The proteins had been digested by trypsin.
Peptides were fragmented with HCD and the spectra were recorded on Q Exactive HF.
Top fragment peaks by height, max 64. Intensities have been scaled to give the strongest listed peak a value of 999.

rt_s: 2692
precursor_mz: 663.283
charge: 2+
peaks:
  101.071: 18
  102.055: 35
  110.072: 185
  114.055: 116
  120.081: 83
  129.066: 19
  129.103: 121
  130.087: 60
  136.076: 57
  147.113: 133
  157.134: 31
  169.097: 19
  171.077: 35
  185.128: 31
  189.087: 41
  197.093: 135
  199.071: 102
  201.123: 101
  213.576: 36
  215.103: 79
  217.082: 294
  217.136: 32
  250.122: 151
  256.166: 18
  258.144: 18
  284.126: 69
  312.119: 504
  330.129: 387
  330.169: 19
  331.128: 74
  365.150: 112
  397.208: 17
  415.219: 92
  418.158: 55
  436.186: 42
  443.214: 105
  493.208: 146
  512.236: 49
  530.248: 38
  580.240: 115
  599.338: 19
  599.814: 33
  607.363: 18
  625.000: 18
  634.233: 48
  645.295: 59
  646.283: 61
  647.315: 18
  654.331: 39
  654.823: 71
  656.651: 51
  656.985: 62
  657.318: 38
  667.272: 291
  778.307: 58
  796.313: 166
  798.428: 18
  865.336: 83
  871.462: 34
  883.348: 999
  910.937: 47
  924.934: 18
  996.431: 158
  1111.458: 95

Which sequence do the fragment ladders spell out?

The precursor ion (m/z 663.283, charge 2+) has a neutral mass of 1324.551 Da.

y series, C-terminal end first, starting from the mass of water plus a proton (19.018):
y1 147.113: +128.095 = K
y2 250.122: +103.009 = C
y3 365.150: +115.028 = D
y4 436.186: +71.036 = A
y5 493.208: +57.022 = G
y6 580.240: +87.032 = S
y7 667.272: +87.032 = S
y8 796.313: +129.041 = E
y9 883.348: +87.035 = S
y10 996.431: +113.083 = L/I
y11 1111.458: +115.027 = D
Spacing between the final y ion and MH+: 214.10 = a gap, perhaps D + V

Starting from a proton (1.007), the b series reads from the N-terminus:
b1 114.055: +113.048 = A with the terminal +42.01
b2 215.103: +101.048 = T
b3 330.129: +115.026 = D
b4 443.214: +113.085 = L/I
b5 530.248: +87.034 = S

The peptide that matches is [+42.0106]-ATDISESSGADCK, with a calculated mass of 1324.545 Da. Telling L from I takes more than these masses.

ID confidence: 99%
Fragment matches: internal GA-CO at 101.07; Imm-E at 102.06; b1 at 114.06; internal GA at 129.07; y1-H2O at 129.10; y1-NH3 at 130.09; y1 at 147.11; internal TD-CO at 189.09; b2-H2O at 197.09; internal TD-H2O at 199.07; internal IS at 201.12; b2 at 215.10; internal TD at 217.08; y2 at 250.12; b3-H2O at 312.12; b3 at 330.13; y3 at 365.15; a4 at 415.22; y4 at 436.19; b4 at 443.21; y5 at 493.21; b5-H2O at 512.24; b5 at 530.25; y6 at 580.24; y7 at 667.27; y8-H2O at 778.31; y8 at 796.31; y9-H2O at 865.34; y9 at 883.35; y10 at 996.43; y11 at 1111.46